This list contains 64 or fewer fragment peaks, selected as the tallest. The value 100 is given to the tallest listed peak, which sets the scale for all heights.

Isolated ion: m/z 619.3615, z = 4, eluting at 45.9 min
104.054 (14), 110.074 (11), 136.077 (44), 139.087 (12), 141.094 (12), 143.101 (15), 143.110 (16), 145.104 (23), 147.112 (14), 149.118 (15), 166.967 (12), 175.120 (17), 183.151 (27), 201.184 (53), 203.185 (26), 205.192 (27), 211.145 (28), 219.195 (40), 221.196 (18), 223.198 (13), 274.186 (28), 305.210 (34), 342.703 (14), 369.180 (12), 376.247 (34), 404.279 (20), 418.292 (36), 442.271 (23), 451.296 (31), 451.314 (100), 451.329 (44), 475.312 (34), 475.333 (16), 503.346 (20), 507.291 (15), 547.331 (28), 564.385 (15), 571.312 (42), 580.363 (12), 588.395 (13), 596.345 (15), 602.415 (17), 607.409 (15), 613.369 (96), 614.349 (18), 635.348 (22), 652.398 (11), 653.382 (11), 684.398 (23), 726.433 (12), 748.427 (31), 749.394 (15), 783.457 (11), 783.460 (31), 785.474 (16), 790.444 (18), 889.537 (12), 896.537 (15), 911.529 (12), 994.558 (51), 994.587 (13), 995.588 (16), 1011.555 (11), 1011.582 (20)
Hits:
* (+304.21)-HEIVQTLPLQDGLIPLEVR [0.99]
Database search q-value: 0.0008
Protein match: Methanethiol oxidase (SELENBP1, A0ABI7Z859)
Taxon: Felis catus
Measured neutral mass: 2473.417 Da
Order not shown by the fragments: T6-Q10, D11-I14, P15-E17
Marked peaks: 110.074 (imm H); 175.120 (y1); 274.186 (y2); 305.210 (cleaved tag); 342.703 (b3^2+); 442.271 (b1); 571.312 (b2); 596.345 (y5-NH3); 613.369 (y5); 684.398 (b3); 783.460 (b4); 911.529 (b5); 994.558 (b6-H2O); 1011.582 (y9)

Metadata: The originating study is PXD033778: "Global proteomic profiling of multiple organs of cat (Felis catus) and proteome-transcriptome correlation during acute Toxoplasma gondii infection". The sample was taken from Felis catus. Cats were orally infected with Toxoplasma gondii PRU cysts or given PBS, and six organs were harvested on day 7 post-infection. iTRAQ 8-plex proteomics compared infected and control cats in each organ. Recorded for this sample: time: 7 days post-infection. Peptides were generated by digestion with trypsin. Instrument used: TripleTOF 5600.